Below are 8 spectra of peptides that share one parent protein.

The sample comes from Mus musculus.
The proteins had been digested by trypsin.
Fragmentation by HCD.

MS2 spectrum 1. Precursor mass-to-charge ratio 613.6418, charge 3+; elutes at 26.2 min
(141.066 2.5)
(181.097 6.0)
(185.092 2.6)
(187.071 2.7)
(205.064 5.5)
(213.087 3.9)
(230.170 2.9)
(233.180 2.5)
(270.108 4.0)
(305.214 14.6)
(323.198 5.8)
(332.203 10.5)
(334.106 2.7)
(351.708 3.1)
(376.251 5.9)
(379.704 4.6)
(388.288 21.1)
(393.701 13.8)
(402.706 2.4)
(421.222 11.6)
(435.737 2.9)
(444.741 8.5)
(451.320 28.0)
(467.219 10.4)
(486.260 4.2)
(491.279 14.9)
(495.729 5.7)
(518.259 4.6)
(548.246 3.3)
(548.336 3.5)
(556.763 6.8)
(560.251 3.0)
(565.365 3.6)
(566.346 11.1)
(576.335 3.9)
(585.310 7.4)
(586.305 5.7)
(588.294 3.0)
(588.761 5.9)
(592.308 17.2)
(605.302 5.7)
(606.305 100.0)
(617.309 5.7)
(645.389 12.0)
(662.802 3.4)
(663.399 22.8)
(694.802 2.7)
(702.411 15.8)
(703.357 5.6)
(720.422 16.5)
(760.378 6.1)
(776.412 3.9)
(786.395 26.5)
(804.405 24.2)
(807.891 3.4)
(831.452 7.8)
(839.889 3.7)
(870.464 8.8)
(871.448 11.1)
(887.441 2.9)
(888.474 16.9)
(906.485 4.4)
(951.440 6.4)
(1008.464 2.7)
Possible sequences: {"[+304.2071]-ADDPTM[+15.9949]GE[-18.0106]GPDK[+304.2071]": 0.90}
Marked peaks:
185.092: internal-DP-CO
205.064: internal-M[+15.9949]G
213.087: internal-DP
270.108: internal-GPD
305.214: cleaved tag
323.198: y3-H2O^2
332.203: y3^2
351.708: y4-H2O^2
376.251: b1
435.737: y6-H2O^2
444.741: y6^2
451.320: y1
486.260: y7-CH4SO^2
491.279: b2
518.259: y7^2
548.336: y2-H2O
566.346: y2
585.310: y9-CH4SO^2
588.294: b3-H2O
592.308: precursor-CH4SO^3
606.305: b3
617.309: y9^2
645.389: y3-H2O
663.399: y3
702.411: y4-H2O
703.357: b4
720.422: y4
776.412: a5
786.395: b5-H2O
804.405: b5
831.452: y5
870.464: y6-H2O
871.448: y6-NH3
887.441: b6-CH4SO
888.474: y6
951.440: b6
1008.464: b7

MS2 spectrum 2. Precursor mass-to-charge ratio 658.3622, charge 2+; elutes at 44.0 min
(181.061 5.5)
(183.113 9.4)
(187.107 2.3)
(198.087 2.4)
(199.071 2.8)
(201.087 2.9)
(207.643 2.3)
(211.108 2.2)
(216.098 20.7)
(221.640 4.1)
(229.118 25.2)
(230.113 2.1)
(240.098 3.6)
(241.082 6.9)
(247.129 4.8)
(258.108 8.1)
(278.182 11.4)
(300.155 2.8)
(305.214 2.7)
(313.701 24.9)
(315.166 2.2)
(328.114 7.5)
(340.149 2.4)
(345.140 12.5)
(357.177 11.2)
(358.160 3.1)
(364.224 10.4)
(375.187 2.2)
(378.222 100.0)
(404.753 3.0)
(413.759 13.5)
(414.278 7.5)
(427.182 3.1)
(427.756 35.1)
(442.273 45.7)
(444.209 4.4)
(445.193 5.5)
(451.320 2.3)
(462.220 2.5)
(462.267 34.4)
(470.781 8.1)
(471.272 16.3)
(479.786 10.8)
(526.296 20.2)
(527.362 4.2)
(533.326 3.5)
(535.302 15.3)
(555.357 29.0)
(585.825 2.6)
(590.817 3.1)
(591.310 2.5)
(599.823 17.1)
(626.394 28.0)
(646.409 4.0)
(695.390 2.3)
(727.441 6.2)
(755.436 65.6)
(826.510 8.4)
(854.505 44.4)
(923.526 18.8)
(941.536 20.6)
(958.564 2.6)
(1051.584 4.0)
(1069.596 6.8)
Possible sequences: {"[+304.2071]-HIAEVSQEV": 0.99}
Marked peaks:
187.107: internal-VS
198.087: internal-SQ-H2O
201.087: internal-AE
216.098: internal-SQ
229.118: y2-H2O
230.113: internal-QE-CO
240.098: internal-QE-H2O
247.129: y2
258.108: internal-QE
300.155: internal-AEV
305.214: cleaved tag
315.166: internal-VSQ
345.140: internal-SQE
357.177: y3-H2O
358.160: y3-NH3
375.187: y3
378.222: b4^2
414.278: a1
427.756: b5^2
442.273: b1
444.209: y4-H2O
445.193: y4-NH3
462.220: y4
462.267: b6-H2O^2
471.272: b6^2
526.296: b7-H2O^2
527.362: a2
535.302: b7^2
555.357: b2
590.817: b8-H2O^2
591.310: b8-NH3^2
599.823: b8^2
626.394: b3
727.441: a4
755.436: b4
826.510: a5
854.505: b5
923.526: b6-H2O
941.536: b6
1051.584: b7-H2O
1069.596: b7

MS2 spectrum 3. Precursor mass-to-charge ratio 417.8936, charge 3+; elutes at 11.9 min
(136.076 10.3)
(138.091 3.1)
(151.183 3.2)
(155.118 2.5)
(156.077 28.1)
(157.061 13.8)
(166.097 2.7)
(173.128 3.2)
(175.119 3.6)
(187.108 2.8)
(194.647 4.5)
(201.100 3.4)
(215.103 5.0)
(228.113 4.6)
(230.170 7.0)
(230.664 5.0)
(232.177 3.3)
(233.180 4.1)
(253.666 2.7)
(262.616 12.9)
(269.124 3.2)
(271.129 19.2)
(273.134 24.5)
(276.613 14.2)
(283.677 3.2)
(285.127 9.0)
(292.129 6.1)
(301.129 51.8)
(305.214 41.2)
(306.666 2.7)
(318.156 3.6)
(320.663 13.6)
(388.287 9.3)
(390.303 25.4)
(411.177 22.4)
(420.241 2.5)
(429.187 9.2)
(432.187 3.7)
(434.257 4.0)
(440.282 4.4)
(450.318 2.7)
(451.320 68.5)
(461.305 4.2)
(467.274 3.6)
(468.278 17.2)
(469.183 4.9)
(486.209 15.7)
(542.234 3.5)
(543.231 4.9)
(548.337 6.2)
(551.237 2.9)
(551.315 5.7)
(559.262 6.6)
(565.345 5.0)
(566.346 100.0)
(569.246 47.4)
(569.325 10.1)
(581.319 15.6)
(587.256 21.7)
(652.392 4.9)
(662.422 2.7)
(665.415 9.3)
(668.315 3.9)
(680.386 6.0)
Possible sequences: {"HYQGTVDK[+304.2071]": 0.99}
Marked peaks:
136.076: imm(Y)
187.108: internal-VD-CO
215.103: internal-VD
273.134: a2
283.677: y2^2
285.127: b5-H2O^2
292.129: internal-YQ
301.129: b2
305.214: cleaved tag
411.177: b3-H2O
429.187: b3
451.320: y1
467.274: y6-H2O^2
469.183: b4-NH3
486.209: b4
548.337: y2-H2O
559.262: a5
566.346: y2
569.246: b5-H2O
587.256: b5
665.415: y3
668.315: b6-H2O

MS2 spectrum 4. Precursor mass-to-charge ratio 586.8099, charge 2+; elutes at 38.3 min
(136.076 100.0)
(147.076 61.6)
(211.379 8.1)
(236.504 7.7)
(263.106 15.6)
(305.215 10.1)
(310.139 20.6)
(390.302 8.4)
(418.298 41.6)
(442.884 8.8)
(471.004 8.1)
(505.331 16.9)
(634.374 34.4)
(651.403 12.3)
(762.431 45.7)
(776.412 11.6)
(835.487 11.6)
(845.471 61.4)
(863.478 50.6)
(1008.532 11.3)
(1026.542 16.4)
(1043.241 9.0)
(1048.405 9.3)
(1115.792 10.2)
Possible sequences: {"[+304.2071]-ISEQTYQ": 0.99}
Marked peaks:
136.076: imm(Y)
147.076: y1
305.215: cleaved tag
310.139: y2
390.302: a1
418.298: b1
505.331: b2
634.374: b3
762.431: b4
835.487: a5
845.471: b5-H2O
863.478: b5
1008.532: b6-H2O
1026.542: b6

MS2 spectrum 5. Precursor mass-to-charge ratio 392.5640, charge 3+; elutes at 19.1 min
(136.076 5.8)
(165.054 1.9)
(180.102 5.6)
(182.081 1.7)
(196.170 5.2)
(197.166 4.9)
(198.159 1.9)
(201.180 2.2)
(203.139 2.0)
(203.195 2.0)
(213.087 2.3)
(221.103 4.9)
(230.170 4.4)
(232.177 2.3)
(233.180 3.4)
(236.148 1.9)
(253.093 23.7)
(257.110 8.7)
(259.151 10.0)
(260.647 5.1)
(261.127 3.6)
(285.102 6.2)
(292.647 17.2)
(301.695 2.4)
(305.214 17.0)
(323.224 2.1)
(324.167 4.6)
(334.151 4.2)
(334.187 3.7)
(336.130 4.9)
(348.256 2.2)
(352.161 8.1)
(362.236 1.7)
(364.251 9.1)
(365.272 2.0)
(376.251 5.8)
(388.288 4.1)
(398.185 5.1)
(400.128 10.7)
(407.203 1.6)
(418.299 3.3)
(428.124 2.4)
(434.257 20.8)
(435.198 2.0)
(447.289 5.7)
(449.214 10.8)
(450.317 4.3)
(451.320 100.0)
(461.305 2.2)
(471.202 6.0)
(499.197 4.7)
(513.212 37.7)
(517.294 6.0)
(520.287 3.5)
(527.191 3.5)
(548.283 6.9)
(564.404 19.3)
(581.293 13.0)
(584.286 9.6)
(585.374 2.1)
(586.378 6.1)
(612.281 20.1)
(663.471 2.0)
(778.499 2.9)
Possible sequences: {"IM[+15.9949]HDVIK[+304.2071]": 0.98}
Marked peaks:
257.110: b4^2
261.127: b2
305.214: cleaved tag
334.187: b3-CH4SO
352.161: internal-HDV
398.185: b3
400.128: internal-M[+15.9949]HD
449.214: b4-CH4SO
451.320: y1
499.197: internal-M[+15.9949]HDV
513.212: b4
548.283: b5-CH4SO
564.404: y2
584.286: a5
612.281: b5
663.471: y3
778.499: y4

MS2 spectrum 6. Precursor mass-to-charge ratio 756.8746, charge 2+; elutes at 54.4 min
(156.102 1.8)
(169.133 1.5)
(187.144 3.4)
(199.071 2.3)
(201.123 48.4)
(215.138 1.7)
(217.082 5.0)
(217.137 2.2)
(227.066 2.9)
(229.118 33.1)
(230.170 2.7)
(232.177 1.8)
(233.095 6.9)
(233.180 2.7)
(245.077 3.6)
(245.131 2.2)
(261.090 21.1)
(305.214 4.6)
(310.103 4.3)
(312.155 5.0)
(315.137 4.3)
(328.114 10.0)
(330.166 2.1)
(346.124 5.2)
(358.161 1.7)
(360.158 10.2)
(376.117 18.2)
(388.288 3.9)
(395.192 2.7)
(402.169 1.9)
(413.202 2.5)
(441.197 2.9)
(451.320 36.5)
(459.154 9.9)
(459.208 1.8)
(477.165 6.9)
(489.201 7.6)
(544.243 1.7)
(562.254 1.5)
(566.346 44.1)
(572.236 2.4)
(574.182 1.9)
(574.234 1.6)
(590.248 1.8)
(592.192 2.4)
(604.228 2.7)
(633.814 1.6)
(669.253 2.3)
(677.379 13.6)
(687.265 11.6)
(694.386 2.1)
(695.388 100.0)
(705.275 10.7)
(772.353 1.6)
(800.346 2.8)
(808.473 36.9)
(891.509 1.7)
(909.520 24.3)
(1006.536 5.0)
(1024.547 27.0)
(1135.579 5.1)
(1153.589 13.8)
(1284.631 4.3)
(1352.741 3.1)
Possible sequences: {"DIMEDTIEDK[+304.2071]": 0.99}
Marked peaks:
187.144: internal-TI-CO
199.071: internal-DT-H2O
201.123: a2
215.138: internal-TI
217.082: internal-DT
217.137: internal-IM-CO
227.066: internal-ED-H2O
229.118: b2
233.095: internal-ME-CO
245.077: internal-ED
245.131: internal-IM
261.090: internal-ME
305.214: cleaved tag
312.155: internal-DTI-H2O
328.114: internal-EDT-H2O
330.166: internal-DTI
346.124: internal-EDT
358.161: internal-IED
360.158: b3
376.117: internal-MED
451.320: y1
459.208: internal-EDTI
477.165: internal-MEDT
489.201: b4
566.346: y2
604.228: b5
633.814: y8-H2O^2
677.379: y3-H2O
687.265: b6-H2O
695.388: y3
705.275: b6
800.346: b7-H2O
808.473: y4
891.509: y5-H2O
909.520: y5
1006.536: y6-H2O
1024.547: y6
1135.579: y7-H2O
1153.589: y7
1284.631: y8

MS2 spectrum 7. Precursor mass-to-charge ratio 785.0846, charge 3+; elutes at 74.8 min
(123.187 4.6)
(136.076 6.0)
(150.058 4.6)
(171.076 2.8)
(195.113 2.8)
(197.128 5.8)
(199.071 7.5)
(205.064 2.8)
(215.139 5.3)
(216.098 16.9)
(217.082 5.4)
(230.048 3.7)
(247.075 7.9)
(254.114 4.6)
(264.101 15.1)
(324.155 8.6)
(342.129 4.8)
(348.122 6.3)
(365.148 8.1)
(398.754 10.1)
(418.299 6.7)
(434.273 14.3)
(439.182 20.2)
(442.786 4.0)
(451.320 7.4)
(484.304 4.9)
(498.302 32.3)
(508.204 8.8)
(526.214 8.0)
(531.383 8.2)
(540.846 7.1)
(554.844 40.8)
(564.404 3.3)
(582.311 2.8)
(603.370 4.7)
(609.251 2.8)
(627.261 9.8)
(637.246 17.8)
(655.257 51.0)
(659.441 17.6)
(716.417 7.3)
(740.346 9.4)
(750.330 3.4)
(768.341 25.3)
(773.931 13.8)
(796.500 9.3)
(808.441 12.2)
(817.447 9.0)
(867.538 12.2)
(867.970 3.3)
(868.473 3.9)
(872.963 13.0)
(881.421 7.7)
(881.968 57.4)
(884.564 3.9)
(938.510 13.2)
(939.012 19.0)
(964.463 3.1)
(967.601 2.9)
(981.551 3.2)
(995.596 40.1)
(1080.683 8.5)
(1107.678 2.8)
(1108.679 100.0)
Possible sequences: {"[+304.2071]-LIQHAQIPPEDSEIITNM": 0.99}
Marked peaks:
150.058: y1
195.113: internal-PP
197.128: internal-IT-H2O
199.071: internal-SE-H2O
215.139: internal-IT
216.098: internal-TN
217.082: internal-SE
247.075: y2-NH3
264.101: y2
324.155: internal-PPE
342.129: internal-PED
348.122: y3-NH3
365.148: y3
398.754: b4^2
418.299: b1
434.273: b5^2
439.182: internal-PPED
498.302: b6^2
526.214: internal-PPEDS
531.383: b2
554.844: b7^2
603.370: b8^2
655.257: internal-PPEDSE
659.441: b3
716.417: b10^2
773.931: b11^2
796.500: b4
808.441: b12-H2O^2
817.447: b12^2
867.538: b5
872.963: b13-H2O^2
881.968: b13^2
938.510: b14^2
939.012: b14^2 M+1
967.601: a6
995.596: b6
1080.683: a7
1108.679: b7

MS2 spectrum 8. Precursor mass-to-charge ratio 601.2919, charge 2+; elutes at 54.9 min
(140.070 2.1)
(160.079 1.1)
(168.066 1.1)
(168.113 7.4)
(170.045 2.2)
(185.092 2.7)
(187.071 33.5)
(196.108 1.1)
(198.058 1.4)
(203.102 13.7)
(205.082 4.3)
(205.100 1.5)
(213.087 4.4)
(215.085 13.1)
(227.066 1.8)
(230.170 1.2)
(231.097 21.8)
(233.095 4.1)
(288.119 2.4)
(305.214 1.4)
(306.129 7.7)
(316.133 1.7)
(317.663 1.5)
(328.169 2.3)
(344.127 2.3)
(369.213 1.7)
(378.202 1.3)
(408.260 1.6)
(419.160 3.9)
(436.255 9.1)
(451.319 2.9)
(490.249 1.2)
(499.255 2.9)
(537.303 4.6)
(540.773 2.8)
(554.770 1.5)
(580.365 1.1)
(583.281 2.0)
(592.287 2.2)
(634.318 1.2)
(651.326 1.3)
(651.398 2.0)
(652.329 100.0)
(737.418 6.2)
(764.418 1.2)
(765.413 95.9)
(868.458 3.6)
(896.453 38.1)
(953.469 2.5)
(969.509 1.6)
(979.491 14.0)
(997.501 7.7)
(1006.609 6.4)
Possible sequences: {"[+304.2071]-MTDIMTEG": 0.99}
Marked peaks:
187.071: y2-H2O
203.102: internal-TE-CO
205.082: y2
205.100: internal-MT-CO
213.087: internal-TE-H2O
215.085: internal-MT-H2O
231.097: internal-TE
233.095: internal-MT
288.119: y3-H2O
305.214: cleaved tag
306.129: y3
408.260: a1
419.160: y4-H2O
436.255: b1
537.303: b2
592.287: precursor-H2O^2
634.318: b3-H2O
652.329: b3
737.418: a4
765.413: b4
868.458: a5
896.453: b5
969.509: a6
979.491: b6-H2O
997.501: b6

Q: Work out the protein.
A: Syntaxin-binding protein 1 (Stxbp1, O08599).

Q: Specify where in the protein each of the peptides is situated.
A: IMHDVIK (14-20), MTDIMTEG (47-54), ADDPTMGEGPDK (214-225), HIAEVSQEV (295-303), HYQGTVDK (357-364), LIQHAQIPPEDSEIITNM (426-443), ISEQTYQ (468-474), DIMEDTIEDK (484-493).

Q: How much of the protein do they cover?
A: They cover 79 of 594 residues (13%).